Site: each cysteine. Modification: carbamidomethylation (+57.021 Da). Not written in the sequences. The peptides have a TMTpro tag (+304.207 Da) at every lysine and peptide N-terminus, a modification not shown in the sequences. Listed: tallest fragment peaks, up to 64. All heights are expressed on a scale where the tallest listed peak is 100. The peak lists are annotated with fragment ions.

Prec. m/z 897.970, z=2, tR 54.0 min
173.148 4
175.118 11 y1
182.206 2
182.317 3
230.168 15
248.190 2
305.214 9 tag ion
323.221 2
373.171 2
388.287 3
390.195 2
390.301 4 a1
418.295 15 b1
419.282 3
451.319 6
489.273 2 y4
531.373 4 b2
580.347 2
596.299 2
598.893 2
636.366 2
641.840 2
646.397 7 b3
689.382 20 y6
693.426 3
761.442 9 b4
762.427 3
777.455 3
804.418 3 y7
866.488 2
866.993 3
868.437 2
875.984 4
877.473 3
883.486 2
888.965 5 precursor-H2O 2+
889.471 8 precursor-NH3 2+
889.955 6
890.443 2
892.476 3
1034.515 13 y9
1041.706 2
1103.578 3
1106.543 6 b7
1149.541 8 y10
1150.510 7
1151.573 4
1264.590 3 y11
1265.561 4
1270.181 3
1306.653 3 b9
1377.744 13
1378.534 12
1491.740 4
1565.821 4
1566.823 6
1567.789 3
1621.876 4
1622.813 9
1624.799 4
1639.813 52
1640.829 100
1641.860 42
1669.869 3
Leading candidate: ILDDTEDTVVSQR (99%)
Mods: only the fixed ones; Elemental formula: C69[13C]7H128N18[15N]2O29; Monoisotopic mass: 1793.9332 Da; Bond coverage: 8 of 12; Protein's organism: Homo sapiens; Observed mass: 1793.925 Da

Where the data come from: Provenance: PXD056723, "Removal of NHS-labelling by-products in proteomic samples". Species in the dataset: Homo sapiens and Bos taurus. The sample: strain: Expi293; material: cell line tryptic peptides; treatment: Tris quench. Peptides were generated by digestion with trypsin. Instrument used: Orbitrap Ascend. Fragmentation used: HCD.